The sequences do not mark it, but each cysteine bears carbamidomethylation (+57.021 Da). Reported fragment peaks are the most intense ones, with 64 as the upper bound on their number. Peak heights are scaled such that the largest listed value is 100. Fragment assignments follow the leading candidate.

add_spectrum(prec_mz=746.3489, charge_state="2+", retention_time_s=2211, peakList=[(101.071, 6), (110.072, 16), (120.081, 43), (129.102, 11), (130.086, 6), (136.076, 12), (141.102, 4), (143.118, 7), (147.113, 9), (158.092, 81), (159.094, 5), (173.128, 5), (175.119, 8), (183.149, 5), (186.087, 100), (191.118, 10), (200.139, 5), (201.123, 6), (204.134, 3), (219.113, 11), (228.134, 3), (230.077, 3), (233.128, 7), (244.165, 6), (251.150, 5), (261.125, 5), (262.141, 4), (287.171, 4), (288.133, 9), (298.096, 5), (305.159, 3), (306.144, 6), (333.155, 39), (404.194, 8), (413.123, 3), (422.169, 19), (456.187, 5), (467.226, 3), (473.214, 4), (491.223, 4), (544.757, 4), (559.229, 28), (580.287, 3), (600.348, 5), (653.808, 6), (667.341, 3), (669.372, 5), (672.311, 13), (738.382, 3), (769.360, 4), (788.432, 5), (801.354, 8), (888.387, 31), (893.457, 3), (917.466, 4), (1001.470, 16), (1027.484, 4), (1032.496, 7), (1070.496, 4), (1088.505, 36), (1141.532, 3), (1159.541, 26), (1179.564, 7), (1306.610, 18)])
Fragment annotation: 110.072 Imm-H, 120.081 Imm-F, 129.102 y1-H2O, 130.086 y1-NH3, 147.113 y1, 262.141 y2, 288.133 b3-H2O, 306.144 b3, 333.155 FAN internal, 413.123 HCD internal, 422.169 y3, 467.226 SELH internal, 473.214 b5-H2O, 491.223 b5, 559.229 y4, 672.311 y5, 801.354 y6, 888.387 y7, 1001.470 y8
Shortlist:
* GTFANLSELHCDK [near certain]
Modifications: only the fixed ones | Share of listed intensity explained: 36% | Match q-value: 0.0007 | From protein: Beta-globin (Hbbt1, A8DUQ1) | Taxon: Mus musculus | Residues whose order the peaks leave open: G1-F3, A4-N5

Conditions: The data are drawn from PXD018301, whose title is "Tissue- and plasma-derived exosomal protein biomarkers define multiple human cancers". Species listed for the study: Homo sapiens and Mus musculus. Proteolytic enzyme: trypsin. Peptides were fragmented with HCD.